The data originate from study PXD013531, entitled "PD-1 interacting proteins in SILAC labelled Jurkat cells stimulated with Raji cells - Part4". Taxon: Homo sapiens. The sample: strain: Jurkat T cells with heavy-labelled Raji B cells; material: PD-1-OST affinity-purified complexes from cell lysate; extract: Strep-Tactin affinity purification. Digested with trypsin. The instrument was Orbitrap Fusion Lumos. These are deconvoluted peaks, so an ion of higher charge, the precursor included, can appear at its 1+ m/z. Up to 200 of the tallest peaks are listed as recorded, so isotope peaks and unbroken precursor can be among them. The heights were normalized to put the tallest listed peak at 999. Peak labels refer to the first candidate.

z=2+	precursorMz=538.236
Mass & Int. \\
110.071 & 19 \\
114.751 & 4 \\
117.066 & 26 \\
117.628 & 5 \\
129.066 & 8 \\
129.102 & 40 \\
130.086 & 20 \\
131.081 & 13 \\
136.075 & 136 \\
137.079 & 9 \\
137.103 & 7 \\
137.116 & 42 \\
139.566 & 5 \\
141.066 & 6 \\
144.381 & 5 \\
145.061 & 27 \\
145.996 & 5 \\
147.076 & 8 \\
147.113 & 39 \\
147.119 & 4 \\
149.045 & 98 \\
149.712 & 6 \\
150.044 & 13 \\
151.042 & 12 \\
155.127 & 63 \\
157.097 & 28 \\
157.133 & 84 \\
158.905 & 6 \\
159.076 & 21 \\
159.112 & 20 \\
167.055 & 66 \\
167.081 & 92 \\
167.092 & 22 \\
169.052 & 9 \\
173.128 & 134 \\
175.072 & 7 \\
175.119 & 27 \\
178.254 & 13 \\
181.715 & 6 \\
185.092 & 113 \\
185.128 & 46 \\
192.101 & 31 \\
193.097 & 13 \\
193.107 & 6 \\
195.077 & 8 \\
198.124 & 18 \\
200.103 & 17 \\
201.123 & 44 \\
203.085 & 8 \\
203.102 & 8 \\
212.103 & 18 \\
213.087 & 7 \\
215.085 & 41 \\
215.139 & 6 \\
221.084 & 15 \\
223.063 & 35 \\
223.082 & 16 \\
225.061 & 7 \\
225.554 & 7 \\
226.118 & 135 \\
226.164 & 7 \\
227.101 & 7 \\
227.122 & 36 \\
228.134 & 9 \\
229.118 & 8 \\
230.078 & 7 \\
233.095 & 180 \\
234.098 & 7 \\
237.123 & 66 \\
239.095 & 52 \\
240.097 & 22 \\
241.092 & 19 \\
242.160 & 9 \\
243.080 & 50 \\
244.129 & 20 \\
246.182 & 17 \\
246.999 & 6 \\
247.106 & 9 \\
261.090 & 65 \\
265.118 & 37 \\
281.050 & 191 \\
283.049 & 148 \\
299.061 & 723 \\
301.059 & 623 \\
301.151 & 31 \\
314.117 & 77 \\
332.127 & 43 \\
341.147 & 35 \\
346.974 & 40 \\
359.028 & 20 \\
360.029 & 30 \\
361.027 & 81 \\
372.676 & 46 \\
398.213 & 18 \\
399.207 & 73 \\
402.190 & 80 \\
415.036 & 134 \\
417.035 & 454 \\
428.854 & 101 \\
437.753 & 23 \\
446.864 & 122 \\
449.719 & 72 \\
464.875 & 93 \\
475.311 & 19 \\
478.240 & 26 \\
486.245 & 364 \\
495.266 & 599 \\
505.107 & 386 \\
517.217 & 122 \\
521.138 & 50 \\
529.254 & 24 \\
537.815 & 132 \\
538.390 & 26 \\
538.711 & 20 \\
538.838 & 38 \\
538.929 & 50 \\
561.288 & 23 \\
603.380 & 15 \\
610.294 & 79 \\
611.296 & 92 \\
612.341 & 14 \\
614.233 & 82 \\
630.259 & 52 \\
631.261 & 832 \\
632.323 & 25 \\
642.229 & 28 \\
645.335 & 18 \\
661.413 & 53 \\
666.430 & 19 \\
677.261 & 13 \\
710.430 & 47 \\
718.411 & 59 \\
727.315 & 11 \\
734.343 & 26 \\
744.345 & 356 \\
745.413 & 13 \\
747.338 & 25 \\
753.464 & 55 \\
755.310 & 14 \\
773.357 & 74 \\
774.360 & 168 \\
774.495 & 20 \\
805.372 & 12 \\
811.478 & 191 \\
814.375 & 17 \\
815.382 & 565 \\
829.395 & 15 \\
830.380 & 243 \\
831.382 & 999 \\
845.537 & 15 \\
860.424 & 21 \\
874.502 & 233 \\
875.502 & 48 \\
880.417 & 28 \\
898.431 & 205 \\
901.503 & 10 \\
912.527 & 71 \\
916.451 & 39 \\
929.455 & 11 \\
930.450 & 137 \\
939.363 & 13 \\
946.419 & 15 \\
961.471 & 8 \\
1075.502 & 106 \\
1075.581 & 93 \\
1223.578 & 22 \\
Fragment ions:
m/z 155.127: y1
m/z 242.160: y2
m/z 402.190: y3
m/z 517.217: y4
m/z 631.261: y5
m/z 744.345: y6
m/z 372.676: y6++
m/z 815.382: y7
m/z 946.419: y8
m/z 261.090: b2
m/z 332.127: b3
m/z 137.116: y1-H2O
m/z 614.233: y5-NH3
m/z 727.315: y6-NH3
m/z 243.080: b2-H2O
m/z 314.117: b3-H2O
m/z 233.095: a2
m/z 234.098: a2 isotope
Sequence: EMAINDC[+57.0215]SK[+8.0142] (very high)
Monoisotopic mass: 1074.4565 Da
Species: Homo sapiens
Neutral mass: 1074.457 Da